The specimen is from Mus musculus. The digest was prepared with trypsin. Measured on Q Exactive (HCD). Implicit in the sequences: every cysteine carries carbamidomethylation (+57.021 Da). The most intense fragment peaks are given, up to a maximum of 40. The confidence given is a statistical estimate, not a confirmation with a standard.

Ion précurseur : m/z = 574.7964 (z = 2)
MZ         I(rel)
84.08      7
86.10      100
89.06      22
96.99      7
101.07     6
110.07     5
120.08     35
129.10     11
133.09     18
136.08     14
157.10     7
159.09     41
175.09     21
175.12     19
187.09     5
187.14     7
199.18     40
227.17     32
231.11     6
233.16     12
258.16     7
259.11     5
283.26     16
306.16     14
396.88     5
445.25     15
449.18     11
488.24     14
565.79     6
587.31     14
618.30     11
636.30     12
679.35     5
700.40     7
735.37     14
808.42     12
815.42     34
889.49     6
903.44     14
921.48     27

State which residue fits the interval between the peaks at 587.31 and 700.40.
Delta = 113.09; match: leucine or isoleucine (L/I) (residue mass 113.08).

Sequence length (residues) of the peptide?
9 amino acid residues.

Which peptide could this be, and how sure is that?
1) FWDLVSPER - 0.90

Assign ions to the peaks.
86.10 (imm(L/I)) | 120.08 (imm(F)) | 159.09 (imm(W)) | 175.12 (y1) | 306.16 (a2) | 449.18 (b3) | 488.24 (y4) | 587.31 (y5) | 700.40 (y6) | 815.42 (y7)

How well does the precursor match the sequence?
The calculated m/z equals 574.7904; accordingly, the error equals +10.5 ppm.

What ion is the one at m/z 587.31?
At m/z 587.31 the ion is y5, which denotes the last 5 residues (VSPER), charge 1+.

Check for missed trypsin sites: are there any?
Missed cleavages: none.